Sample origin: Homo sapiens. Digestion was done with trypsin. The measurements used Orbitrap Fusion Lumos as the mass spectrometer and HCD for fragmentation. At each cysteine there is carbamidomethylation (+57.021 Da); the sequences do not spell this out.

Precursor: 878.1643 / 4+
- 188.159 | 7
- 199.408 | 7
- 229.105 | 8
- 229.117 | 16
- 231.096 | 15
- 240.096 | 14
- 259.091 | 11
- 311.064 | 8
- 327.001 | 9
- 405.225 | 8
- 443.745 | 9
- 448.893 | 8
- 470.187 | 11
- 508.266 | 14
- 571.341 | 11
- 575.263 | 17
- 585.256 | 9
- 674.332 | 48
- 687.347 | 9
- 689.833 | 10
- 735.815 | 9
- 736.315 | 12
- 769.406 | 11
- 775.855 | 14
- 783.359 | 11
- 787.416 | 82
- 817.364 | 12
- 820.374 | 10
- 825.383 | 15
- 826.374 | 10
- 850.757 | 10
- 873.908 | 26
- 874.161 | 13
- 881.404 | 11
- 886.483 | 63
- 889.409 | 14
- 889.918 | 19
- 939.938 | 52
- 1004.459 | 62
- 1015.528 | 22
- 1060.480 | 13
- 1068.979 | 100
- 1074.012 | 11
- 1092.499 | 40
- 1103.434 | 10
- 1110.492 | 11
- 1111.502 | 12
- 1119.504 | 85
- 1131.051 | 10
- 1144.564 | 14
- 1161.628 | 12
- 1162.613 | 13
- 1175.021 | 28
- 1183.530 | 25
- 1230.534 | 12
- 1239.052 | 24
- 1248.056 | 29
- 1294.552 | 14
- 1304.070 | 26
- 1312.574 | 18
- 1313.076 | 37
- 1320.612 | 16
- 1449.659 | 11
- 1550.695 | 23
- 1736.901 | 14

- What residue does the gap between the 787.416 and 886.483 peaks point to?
  The step is 99.067; valine (V) has residue mass 99.068 and matches it.

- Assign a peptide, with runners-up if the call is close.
  SEKETVIVEEQTEETQVTEEVTEEEEKEAK
Match confidence: 0.99

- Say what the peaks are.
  [(1092.499, "y9"), (1320.612, "y11"), (1449.659, "y12"), (1550.695, "y13"), (775.855, "y13++"), (825.383, "y14++"), (889.409, "y15++"), (939.938, "y16++"), (1004.459, "y17++"), (1068.979, "y18++"), (1119.504, "y19++"), (1183.530, "y20++"), (1248.056, "y21++"), (1312.574, "y22++"), (575.263, "b5"), (674.332, "b6"), (787.416, "b7"), (886.483, "b8"), (443.745, "b8++"), (1015.528, "b9"), (508.266, "b9++"), (1144.564, "b10"), (1110.492, "y19-H2O++"), (1175.021, "y20-NH3++"), (1239.052, "y21-H2O++"), (1304.070, "y22-NH3++"), (769.406, "b7-H2O"), (873.908, "parent-NH3++++"), (229.117, "int. VE"), (231.096, "int. ET"), (259.091, "int. EE"), (874.161, "parent-NH3++++ isotope"), (889.918, "y15++ isotope"), (1313.076, "y22++ isotope")]